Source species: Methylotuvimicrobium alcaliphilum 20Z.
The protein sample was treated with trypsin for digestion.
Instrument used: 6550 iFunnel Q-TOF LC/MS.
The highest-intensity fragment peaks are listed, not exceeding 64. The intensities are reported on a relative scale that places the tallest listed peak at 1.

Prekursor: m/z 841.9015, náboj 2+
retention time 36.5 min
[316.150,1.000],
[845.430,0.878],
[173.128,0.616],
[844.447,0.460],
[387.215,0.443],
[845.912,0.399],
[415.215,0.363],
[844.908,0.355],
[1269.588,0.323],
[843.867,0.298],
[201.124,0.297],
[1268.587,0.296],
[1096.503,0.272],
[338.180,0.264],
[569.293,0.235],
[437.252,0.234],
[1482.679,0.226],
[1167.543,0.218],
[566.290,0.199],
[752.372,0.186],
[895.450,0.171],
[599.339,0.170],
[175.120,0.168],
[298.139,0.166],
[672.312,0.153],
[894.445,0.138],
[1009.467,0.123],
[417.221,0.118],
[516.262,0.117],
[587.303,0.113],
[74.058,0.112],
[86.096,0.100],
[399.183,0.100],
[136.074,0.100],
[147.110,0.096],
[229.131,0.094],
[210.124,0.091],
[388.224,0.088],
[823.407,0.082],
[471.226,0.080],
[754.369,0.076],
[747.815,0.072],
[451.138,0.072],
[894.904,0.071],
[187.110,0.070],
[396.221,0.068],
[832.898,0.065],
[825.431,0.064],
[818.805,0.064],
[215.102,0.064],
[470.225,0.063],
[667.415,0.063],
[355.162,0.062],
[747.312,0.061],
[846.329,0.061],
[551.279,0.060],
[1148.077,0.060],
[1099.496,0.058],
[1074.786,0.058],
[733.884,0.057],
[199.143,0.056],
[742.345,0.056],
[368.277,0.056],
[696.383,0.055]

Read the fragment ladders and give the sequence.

The neutral mass calculated from the precursor m/z 841.9015 and charge 2+ is 1681.788 Da.

Here is the y series, read from the C-terminus and starting from water plus a proton (19.018):
y1 175.120: +156.102 = R
y2 338.180: +163.060 = Y
y3 437.252: +99.072 = V
y4 566.290: +129.038 = E
y5 752.372: +186.082 = W
y6 823.407: +71.035 = A
y7 894.445: +71.038 = A
y8 1009.467: +115.022 = D
y9 1096.503: +87.036 = S
y10 1167.543: +71.040 = A
y11 1268.587: +101.044 = T
y13 1482.679: +214.092 = a gap that may be D + V (this step gives no order)
Between the last y ion and the whole peptide (MH+): 200.12 = a gap that may be L/I + S, or T + V (this step gives no order)

Take a proton (1.007) as the start and read the b series from the N-terminus:
b2 201.124: +200.117 = a gap that may be L/I + S, or T + V (this step gives no order)
b3 316.150: +115.026 = D
b4 415.215: +99.065 = V
b5 516.262: +101.047 = T
b6 587.303: +71.041 = A

So far the sequence reads [200.117 Da]DVTASDAAWEVYR, with masses in place of the unread parts.

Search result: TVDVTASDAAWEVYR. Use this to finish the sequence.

Gap 200.117 -> TV (200.116)
The whole peptide comes to 1681.795 Da, against 1681.788 measured.

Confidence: 99%
Identified fragments:
74.058 imm. T
136.074 imm. Y
173.128 a2
175.120 y1
201.124 b2
215.102 int(VD)
298.139 b3-H2O
316.150 b3
338.180 y2
415.215 b4
437.252 y3
516.262 b5
566.290 y4
569.293 b6-H2O
587.303 b6
752.372 y5
823.407 y6
832.898 prec-H2O++
894.445 y7
1009.467 y8
1096.503 y9
1099.496 b11-H2O
1167.543 y10
1268.587 y11
1269.588 y11 13C
1482.679 y13